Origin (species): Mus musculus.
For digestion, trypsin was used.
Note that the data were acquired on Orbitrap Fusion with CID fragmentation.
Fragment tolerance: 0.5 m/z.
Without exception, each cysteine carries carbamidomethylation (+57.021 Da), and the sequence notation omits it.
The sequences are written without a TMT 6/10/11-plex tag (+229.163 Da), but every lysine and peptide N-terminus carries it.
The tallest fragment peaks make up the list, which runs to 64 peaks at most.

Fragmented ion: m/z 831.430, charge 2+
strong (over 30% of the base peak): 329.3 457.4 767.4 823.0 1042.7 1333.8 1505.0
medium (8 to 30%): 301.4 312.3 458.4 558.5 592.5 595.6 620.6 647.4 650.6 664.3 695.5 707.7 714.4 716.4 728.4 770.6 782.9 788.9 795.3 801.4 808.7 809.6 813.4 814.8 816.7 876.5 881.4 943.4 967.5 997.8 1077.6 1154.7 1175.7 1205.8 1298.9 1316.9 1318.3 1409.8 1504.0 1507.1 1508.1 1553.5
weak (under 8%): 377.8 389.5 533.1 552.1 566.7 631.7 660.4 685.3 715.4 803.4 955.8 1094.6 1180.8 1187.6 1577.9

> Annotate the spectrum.
329.3 = y3 +PGR; 770.6 = y7; 955.8 = y9 +GQ; 1042.7 = y10 +S; 1333.8 = y12 +QY; 620.6 = b3 +VQY; 707.7 = b4 +S; 1077.6 = b8; 312.3 = y3-NH3; 695.5 = y6-H2O; 301.4 = a1; 592.5 = a3; 457.4 = y4 or b2; 1205.8 = y11 or b9

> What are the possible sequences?
#1 VQYSGQGQQQPGR (prob. 0.99)